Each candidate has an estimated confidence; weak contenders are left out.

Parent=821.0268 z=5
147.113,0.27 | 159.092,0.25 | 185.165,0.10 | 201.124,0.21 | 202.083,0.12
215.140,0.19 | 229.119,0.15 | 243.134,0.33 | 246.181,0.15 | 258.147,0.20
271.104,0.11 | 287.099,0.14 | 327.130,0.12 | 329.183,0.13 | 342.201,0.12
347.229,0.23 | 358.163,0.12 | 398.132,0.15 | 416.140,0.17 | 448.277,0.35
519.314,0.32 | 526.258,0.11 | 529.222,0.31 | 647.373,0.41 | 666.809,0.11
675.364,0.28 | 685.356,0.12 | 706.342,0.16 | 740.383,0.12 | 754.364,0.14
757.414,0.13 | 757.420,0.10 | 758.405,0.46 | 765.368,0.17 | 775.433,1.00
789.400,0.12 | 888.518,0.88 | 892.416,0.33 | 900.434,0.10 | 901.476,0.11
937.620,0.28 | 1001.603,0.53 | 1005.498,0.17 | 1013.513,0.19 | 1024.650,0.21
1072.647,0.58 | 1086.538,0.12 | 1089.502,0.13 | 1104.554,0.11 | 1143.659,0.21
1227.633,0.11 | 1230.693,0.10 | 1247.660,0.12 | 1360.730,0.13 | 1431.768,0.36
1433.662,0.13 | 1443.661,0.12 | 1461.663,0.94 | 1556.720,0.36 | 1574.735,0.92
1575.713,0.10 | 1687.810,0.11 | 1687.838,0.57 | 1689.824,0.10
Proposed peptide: TGVAC[+57.0215]SVSQAQKDELILEGNDIELVSNSAALIQQATTVK
Estimated confidence: almost certain
Formula: C173H294N48O64S; Explained intensity: 72%; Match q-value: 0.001; Neutral mass: 4100.098 Da
Fragment annotation: 147.113 y1; 201.124 internal TV; 202.083 internal SN; 215.140 internal EL-CO; 229.119 internal DI; 243.134 internal EL; 246.181 y2; 258.147 b3; 287.099 internal GND; 329.183 b4; 342.201 internal ELV; 347.229 y3; 358.163 internal DEL; 416.140 internal EGND; 448.277 y4; 519.314 y5; 647.373 y6; 666.809 b13++; 757.414 y15-NH3++; 757.420 y7-H2O; 758.405 y7-NH3; 775.433 y7; 888.518 y8; 1001.603 y9; 1072.647 y10; 1089.502 b11; 1143.659 y11; 1230.693 y12; 1431.768 y14; 1433.662 a14; 1443.661 b14-H2O; 1461.663 b14; 1556.720 b15-H2O; 1574.735 b15; 1575.713 b15 isotope; 1687.838 b16

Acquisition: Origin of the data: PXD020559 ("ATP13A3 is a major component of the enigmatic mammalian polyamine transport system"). Source organism: Cricetulus griseus. Sample details: strain: CHO cells; material: cells; extract: membrane fraction. Proteolysis: trypsin. Measurements were performed with Q Exactive HF as the instrument. The peak lists were processed by MaxQuant, which moves fragments of known charge to their 1+ m/z.